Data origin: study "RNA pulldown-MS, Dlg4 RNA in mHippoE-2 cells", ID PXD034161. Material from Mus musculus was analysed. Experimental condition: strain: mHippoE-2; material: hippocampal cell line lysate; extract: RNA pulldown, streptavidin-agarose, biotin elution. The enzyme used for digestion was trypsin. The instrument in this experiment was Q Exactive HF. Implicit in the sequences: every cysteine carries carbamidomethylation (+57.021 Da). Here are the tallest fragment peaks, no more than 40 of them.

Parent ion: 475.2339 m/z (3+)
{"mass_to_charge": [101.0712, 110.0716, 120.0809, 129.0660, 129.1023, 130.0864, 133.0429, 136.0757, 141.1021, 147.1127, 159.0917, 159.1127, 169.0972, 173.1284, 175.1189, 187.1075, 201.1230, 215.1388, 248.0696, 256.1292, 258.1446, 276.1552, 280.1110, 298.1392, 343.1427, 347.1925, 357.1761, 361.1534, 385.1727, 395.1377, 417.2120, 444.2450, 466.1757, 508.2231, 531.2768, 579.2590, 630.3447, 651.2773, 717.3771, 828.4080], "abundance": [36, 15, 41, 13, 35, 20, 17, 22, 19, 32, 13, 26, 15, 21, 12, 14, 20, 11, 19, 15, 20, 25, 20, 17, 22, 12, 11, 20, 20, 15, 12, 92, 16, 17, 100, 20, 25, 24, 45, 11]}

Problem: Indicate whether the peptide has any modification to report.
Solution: No, nothing to report.

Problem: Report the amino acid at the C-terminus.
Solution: K (lysine).

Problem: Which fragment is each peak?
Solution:
147.1127 → y1 +K
276.1552 → y2 +E
347.1925 → y3 +A
444.2450 → y4 +P
531.2768 → y5 +S
630.3447 → y6 +V
717.3771 → y7 +S
201.1230 → b2 +LS
361.1534 → b3 +C
508.2231 → b4 +F
579.2590 → b5 +A
129.1023 → y1-H2O
130.0864 → y1-NH3
258.1446 → y2-H2O
828.4080 → y8-NH3
343.1427 → b3-H2O
173.1284 → a2
141.1021 → internal PA-CO
159.1127 → internal SV-CO
169.0972 → internal PA
187.1075 → internal SV
248.0696 → internal SC
256.1292 → internal SPA
298.1392 → internal PAE
385.1727 → internal SPAE
395.1377 → internal SCF
466.1757 → internal SCFA
101.0712 → immonium Q
120.0809 → immonium F
133.0429 → immonium C(cam)

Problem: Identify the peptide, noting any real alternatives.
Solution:
1. LSCFAQSVSPAEK (prob. 0.99)

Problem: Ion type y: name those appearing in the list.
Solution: y1, y2, y3, y4, y5, y6 and y7.

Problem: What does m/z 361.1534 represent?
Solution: m/z 361.1534, ion b3, the first 3 residues (LSC), charge 1+.

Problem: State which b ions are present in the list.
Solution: b2, b3, b4 and b5.